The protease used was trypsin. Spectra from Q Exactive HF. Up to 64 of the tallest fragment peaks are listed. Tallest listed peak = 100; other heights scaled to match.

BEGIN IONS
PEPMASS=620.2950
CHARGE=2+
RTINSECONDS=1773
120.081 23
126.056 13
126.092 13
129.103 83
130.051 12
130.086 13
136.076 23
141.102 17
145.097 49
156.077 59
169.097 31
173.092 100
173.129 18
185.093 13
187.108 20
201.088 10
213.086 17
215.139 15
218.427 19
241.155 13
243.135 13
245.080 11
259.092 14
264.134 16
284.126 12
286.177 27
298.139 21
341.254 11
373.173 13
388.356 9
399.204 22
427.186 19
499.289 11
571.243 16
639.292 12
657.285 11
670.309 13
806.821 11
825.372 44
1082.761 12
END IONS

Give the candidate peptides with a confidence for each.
{"TALEPAEESGVH": "99%"}

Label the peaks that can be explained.
a2 145.10, y1 156.08, b2 173.09, b3 286.18, internal EPA 298.14, internal ESGV 373.17, y4 399.20, internal EPAE 427.19, y6 657.29, y8 825.37

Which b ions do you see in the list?
b2 and b3.